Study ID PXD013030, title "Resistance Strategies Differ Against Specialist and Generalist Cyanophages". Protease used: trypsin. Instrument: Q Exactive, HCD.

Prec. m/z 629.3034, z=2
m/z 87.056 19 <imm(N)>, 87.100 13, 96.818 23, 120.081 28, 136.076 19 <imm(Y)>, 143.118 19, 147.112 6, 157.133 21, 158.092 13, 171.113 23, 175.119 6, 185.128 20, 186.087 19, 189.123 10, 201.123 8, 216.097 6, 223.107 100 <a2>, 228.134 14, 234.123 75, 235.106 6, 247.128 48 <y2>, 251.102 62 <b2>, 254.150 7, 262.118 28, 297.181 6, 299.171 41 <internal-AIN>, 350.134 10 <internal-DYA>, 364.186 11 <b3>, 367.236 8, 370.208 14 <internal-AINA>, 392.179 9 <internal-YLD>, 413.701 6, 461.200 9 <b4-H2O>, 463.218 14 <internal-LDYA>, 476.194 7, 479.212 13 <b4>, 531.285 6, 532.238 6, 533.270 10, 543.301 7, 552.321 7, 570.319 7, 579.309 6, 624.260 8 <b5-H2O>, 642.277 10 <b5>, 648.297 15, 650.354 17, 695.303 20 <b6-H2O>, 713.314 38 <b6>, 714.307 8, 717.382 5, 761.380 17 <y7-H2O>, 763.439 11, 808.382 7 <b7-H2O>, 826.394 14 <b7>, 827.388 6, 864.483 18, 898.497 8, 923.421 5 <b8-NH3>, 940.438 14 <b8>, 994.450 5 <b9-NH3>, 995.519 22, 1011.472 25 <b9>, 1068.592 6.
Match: SYLDYAINALS[+27.9949]
Chance of being right: 90%
Lower-ranked matches: none
Molecular formula: C57H84N12O20
Matched intensity: 50%
Backbone bonds with an ion: 8 of 10
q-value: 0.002
Measured neutral mass: 1256.592 Da